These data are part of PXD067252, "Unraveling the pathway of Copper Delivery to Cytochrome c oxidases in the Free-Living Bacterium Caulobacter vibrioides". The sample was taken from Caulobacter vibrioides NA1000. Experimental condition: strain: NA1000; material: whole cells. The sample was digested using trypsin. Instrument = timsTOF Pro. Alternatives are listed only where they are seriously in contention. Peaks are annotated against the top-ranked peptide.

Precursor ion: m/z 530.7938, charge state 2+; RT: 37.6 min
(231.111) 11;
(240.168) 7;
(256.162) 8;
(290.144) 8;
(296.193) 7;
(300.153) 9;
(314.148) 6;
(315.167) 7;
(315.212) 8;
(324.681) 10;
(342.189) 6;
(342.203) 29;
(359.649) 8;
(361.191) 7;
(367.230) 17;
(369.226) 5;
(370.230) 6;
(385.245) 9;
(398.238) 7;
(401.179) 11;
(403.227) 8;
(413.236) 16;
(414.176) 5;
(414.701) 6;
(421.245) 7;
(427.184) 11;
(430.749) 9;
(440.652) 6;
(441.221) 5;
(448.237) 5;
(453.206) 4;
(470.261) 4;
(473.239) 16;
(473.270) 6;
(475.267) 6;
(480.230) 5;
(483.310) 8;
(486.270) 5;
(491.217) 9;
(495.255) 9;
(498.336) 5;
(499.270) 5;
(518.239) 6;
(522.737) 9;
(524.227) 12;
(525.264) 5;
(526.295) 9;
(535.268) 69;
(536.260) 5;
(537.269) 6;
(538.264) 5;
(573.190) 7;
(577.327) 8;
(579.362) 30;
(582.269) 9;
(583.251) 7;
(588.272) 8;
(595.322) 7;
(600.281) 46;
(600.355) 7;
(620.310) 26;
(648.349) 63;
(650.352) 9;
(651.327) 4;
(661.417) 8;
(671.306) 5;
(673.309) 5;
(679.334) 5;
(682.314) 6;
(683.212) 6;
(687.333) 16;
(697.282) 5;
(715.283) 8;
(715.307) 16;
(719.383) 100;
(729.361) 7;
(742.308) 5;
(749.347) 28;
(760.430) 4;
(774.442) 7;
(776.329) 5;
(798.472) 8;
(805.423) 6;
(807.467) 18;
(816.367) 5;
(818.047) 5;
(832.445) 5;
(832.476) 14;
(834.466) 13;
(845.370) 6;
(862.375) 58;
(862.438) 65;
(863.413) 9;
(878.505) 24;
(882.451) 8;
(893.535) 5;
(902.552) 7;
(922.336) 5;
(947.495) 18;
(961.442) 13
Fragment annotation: 448.237 -> y(4) | 535.268 -> y(5) +S | 648.349 -> y(6) +I | 324.681 -> y(6)(2+) | 719.383 -> y(7) +A | 832.476 -> y(8) +L | 947.495 -> y(9) +D | 342.203 -> b(3) +LDL | 413.236 -> b(4) +A | 518.239 -> y(5)-NH3 | 385.245 -> a(4)
Candidates, best first:
1) LDLAISAAMR (0.99)
Modifications: none; Backbone bonds with an ion: 6 of 9; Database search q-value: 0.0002; Measured neutral mass: 1059.573 Da; Residues the ladder does not order: A7-R10